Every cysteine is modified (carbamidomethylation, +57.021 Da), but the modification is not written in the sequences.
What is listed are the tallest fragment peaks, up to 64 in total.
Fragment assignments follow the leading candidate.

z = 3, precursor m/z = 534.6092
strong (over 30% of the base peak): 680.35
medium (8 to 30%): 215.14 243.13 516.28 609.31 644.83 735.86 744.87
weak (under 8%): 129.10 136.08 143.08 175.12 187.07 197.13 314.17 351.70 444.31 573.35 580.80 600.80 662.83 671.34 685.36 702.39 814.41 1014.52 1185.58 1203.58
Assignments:
y1	175.12
y3	444.31
y4	573.35
y5	702.39
y5^2+	351.70
y8^2+	516.28
y9^2+	580.80
y10^2+	609.31
y11^2+	644.83
y12^2+	680.35
y13^2+	744.87
b2	243.13
b3	314.17
y5-NH3	685.36
y6-NH3	814.41
y8-NH3	1014.52
y10-NH3^2+	600.80
y12-H2O^2+	671.34
y13-H2O^2+	735.86
a2	215.14
AA internal	143.08
GE internal	187.07
Assignment: LEAAGESLEEEIRR 99%
Formula: C66H112N20O26
Calculated mass: 1600.8057 Da

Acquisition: Recorded for this sample: run type: standard. Dissociation method: HCD. Sample: chemically synthesised peptides.